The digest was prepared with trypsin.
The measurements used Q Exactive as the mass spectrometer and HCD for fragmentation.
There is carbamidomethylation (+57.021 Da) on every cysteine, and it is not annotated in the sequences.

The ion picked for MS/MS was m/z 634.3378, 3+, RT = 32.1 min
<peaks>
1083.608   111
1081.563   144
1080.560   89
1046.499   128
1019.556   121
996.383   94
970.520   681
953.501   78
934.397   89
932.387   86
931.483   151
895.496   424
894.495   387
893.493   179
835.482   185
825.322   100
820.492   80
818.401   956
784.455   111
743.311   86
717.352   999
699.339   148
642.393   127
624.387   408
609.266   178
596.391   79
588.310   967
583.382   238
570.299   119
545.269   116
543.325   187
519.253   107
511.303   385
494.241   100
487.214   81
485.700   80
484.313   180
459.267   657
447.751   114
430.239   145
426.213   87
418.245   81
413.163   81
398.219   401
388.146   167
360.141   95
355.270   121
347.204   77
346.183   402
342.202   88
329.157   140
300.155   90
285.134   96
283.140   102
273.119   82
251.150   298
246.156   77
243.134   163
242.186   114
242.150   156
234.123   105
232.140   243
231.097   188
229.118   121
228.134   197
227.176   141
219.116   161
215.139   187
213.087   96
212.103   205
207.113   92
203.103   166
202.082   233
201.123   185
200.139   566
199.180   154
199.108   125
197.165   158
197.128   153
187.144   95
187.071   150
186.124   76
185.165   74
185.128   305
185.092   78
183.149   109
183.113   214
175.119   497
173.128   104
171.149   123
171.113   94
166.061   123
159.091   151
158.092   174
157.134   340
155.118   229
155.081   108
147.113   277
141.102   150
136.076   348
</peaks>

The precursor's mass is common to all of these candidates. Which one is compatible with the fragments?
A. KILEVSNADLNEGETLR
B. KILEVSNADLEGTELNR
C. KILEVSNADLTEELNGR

Option C. Matched b and y ions stand at 11 for A, 11 for B and 15 for C.

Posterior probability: 99%
Peak labels:
158.092 → y1-NH3
175.119 → y1
232.140 → y2
242.186 → b2
273.119 → internal SNA
300.155 → internal ADL
329.157 → y3-NH3
342.202 → internal LEV
346.183 → y3
355.270 → b3
360.141 → internal TEE
388.146 → internal SNAD
459.267 → y4
484.313 → b4
570.299 → y5-H2O
583.382 → b5
588.310 → y5
699.339 → y6-H2O
717.352 → y6
784.455 → b7
818.401 → y7
931.483 → y8
953.501 → b9-NH3
970.520 → b9
1083.608 → b10